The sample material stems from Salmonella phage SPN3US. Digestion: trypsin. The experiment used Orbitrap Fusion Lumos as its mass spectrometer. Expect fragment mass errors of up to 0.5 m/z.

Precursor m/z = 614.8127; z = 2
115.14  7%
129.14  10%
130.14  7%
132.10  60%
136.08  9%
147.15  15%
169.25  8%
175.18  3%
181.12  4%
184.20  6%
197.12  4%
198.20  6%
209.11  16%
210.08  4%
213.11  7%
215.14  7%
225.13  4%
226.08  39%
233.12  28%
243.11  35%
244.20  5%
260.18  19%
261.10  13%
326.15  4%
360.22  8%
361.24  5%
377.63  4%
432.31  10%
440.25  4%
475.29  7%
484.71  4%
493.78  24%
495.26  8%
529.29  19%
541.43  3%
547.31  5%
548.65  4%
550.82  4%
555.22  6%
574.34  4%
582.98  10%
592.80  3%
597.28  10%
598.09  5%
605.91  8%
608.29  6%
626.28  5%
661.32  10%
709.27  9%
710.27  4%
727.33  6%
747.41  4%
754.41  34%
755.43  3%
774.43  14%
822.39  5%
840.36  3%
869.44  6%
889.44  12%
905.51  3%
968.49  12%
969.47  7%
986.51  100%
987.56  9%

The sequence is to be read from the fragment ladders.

A neutral mass of 1227.611 Da follows from the precursor at m/z 614.8127 with charge 2+.

y series, C-terminal residue first, counted from water plus a proton (19.018):
y1 147.15: +128.13 = K/Q
y2 260.18: +113.03 = L/I
y3 361.24: +101.06 = T
y4 432.31: +71.07 = A
y5 547.31: +115.00 = D
y6 661.32: +114.01 = N
y7 774.43: +113.11 = L/I
y8 889.44: +115.01 = D
y9 986.51: +97.07 = P
Between the last y ion and the whole peptide (MH+): 242.11 = a mass that would fit E + L/I, or K/Q + N

These steps get as far as <gap 242.11>PDLNDATL(K/Q), leaving the gaps open. Any L could be I.

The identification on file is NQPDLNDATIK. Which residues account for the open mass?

NQ accounts for the 242.11 gap (calc. 242.102).
Calculated mass 1227.610 Da; observed 1227.611 Da.

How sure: very high
Peak assignments: 147.15 is y1, 260.18 is y2, 361.24 is y3, 432.31 is y4, 547.31 is y5, 661.32 is y6, 774.43 is y7, 889.44 is y8, 986.51 is y9, 493.78 is y9 2+, 243.11 is b2, 129.14 is y1-H2O, 529.29 is y5-H2O, 968.49 is y9-H2O, 225.13 is b2-H2O, 226.08 is b2-NH3, 215.14 is a2, 840.36 is a8, 605.91 is parent-H2O 2+, 987.56 is y9 isotope